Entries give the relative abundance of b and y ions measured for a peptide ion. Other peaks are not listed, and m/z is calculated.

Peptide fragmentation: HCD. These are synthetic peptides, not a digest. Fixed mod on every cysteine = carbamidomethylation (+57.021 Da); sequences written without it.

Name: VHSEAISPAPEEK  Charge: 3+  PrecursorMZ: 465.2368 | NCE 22
237.1346  6 b2,
251.6290  4 y4^2+,
276.1554  6 y2,
319.1689  4 b6^2+,
324.1666  1 b3,
335.6740  87 y6^2+,
362.6848  31 b7^2+,
379.1900  48 y7^2+,
411.2112  3 b8^2+,
446.7298  1 b9^2+,
502.2508  42 y4,
524.2463  55 b5,
573.2878  13 y5,
637.3304  59 b6,
670.3406  100 y6,
724.3624  24 b7,
757.3727  28 y7,
892.4523  1 b9

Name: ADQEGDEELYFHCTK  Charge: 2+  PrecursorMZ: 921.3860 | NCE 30
147.1128  5 y1,
187.0713  22 b2,
248.1605  15 y2,
315.1299  53 b3,
408.1911  65 y3,
444.1725  32 b4,
545.2501  86 y4,
613.7792  5 y9^2+,
692.3185  84 y5,
699.8033  21 y11^2+,
745.2635  5 b7,
764.3246  25 y12^2+,
828.3539  26 y13^2+,
855.3818  90 y6,
874.3061  13 b8,
885.8674  23 y14^2+,
968.4658  60 y7,
987.3901  5 b9,
1097.5084  46 y8,
1226.5510  38 y9,
1341.5780  28 y10,
1398.5995  100 y11,
1527.6421  42 y12

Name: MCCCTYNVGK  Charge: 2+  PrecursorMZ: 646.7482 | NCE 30
147.1128  27 y1,
204.1343  61 y2,
292.0784  51 b2,
303.2027  25 y3,
417.2456  25 y4,
501.2126  25 y8^2+,
580.3090  21 y5,
581.2279  42 y9^2+,
681.3566  22 y6,
841.3873  41 y7,
1001.4179  100 y8,
1089.3621  6 b8,
1161.4486  17 y9

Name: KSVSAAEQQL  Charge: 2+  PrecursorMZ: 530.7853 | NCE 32
132.1019  29 y1,
216.1343  4 b2,
260.1605  22 y2,
272.6581  4 b6^2+,
315.2027  15 b3,
337.1794  23 b7^2+,
388.2191  5 y3,
401.2087  14 b8^2+,
402.2347  11 b4,
465.2380  7 b9^2+,
473.2718  47 b5,
544.3090  92 b6,
673.3515  100 b7,
801.4101  64 b8,
929.4687  22 b9

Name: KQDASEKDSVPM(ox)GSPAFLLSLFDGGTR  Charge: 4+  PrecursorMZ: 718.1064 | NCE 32
175.1190  4 y1,
257.1608  1 b2,
276.1666  2 y2,
326.6561  2 y6^2+,
333.1881  4 y3,
372.1878  3 b3,
390.2096  49 y4,
443.2249  2 b4,
483.2562  1 y9^2+,
492.8927  1 b14^3+,
505.2365  37 y5,
525.2436  1 b15^3+,
530.2569  1 b5,
544.7646  7 b10^2+,
548.9227  3 b16^3+,
652.3049  100 y6,
659.2995  4 b6,
666.8087  1 b12^2+,
695.3194  2 b13^2+,
702.3455  3 b20^3+,
738.8354  12 b14^2+,
765.3890  31 y7,
787.3618  3 b15^2+,
822.8803  55 b16^2+,
852.4210  77 y8,
865.4196  3 b25^3+,
896.4146  70 b17^2+,
902.4214  2 b8,
952.9565  29 b18^2+,
965.5051  22 y9,
989.4534  1 b9,
1009.4986  1 b19^2+,
1078.5891  3 y10,
1088.5219  13 b10,
1225.6576  1 y11,
1476.6635  2 b14

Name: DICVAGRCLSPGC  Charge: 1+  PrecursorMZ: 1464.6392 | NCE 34
179.0485  10 y1,
229.1183  5 b2,
236.0699  8 y2,
333.1227  71 y3,
389.1489  55 b3,
420.1548  29 y4,
488.2173  34 b4,
533.2388  3 y5,
559.2545  28 b5,
616.2759  6 b6,
693.2695  6 y6,
772.3770  50 b7,
849.3705  9 y7,
906.3920  16 y8,
932.4077  16 b8,
977.4291  12 y9,
1045.4917  13 b9,
1076.4976  9 y10,
1132.5238  24 b10,
1236.5282  6 y11,
1286.5980  20 b12,
1349.6123  100 y12

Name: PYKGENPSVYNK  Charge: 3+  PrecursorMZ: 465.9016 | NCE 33
147.1128  30 y1,
261.1234  26 b2,
261.1557  66 y2,
288.1448  7 b5^2+,
345.1663  9 b6^2+,
354.1898  92 y6^2+,
389.2183  17 b3,
393.6927  17 b7^2+,
424.2191  87 y3,
437.2087  11 b8^2+,
446.2398  7 b4,
486.7429  3 b9^2+,
523.2875  59 y4,
568.2908  15 y10^2+,
575.2824  100 b5,
610.3195  91 y5,
649.8224  12 y11^2+,
689.3253  54 b6,
707.3723  88 y6,
821.4152  5 y7,
873.4101  7 b8,
950.4578  1 y8,
972.4785  10 b9,
1007.4792  18 y9

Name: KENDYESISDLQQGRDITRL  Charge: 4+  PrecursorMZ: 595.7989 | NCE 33
132.1019  13 y1,
372.1878  1 b3,
389.2507  2 y3,
415.7458  3 y7^2+,
433.6800  2 b7^2+,
479.7751  7 y8^2+,
487.2147  11 b4,
502.3347  4 y4,
543.8044  21 y9^2+,
600.3464  31 y10^2+,
650.2780  8 b5,
657.8599  27 y11^2+,
701.3759  100 y12^2+,
751.3645  1 y19^3+,
757.9179  11 y13^2+,
779.3206  8 b6,
801.4339  17 y14^2+,
865.9552  2 y15^2+,
866.3527  12 b7,
979.4367  2 b8